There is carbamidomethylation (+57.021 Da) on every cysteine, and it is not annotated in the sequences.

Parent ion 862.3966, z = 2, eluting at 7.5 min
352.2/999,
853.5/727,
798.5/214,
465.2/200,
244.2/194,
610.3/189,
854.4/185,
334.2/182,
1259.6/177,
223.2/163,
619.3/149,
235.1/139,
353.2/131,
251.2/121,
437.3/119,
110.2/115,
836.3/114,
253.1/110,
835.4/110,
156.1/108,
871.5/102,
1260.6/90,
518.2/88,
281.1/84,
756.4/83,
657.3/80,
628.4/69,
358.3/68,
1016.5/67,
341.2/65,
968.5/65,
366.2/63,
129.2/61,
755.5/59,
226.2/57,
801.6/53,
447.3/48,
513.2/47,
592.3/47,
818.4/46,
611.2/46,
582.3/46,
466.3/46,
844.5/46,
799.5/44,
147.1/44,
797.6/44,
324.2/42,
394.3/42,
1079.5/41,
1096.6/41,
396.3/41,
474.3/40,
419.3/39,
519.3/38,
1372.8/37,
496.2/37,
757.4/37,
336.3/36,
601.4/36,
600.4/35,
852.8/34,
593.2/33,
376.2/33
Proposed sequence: VDHIYQDPHTCNPK
Confidence: very strong, 99%
Mods: only the fixed ones
Calculated mass: 1722.7784 Da
Mass error: +0.1 ppm
Explained intensity: 57%
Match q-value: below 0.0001
Order not fixed by the main ion series: V1-D2, Q6-D7, P8-H9
Identified fragments: 352.2 is b3, 465.2 is b4, 244.2 is y2, 610.3 is b5-H2O, 334.2 is b3-H2O, 1259.6 is y10, 619.3 is y5, 353.2 is b3 M+1, 437.3 is a4, 110.2 is imm H, 836.3 is y7-NH3, 835.4 is y7-H2O, 871.5 is b7, 1260.6 is y10 M+1, 518.2 is y4, 756.4 is y6 or b6, 628.4 is b5, 358.3 is y3, 341.2 is y3-NH3, 129.2 is y1-H2O, 755.5 is y12++, 226.2 is y2-H2O, 447.3 is b4-H2O, 611.2 is b5-H2O M+1, 466.3 is b4 M+1, 147.1 is y1, 324.2 is a3, 1079.5 is y9-NH3, 1096.6 is y9, 519.3 is y4 M+1, 1372.8 is y11, 601.4 is y5-H2O, 600.4 is a5

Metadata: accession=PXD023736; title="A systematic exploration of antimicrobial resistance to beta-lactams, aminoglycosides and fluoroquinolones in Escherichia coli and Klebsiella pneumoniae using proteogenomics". Taxonomy: Escherichia coli. The sample: material: cell pellet; medium: Mueller-Hinton II broth; time: overnight culture. Enzyme used for proteolysis: trypsin. Mass spectrometer Orbitrap Fusion Lumos, fragmentation HCD. Fragment tolerance: 0.5 m/z.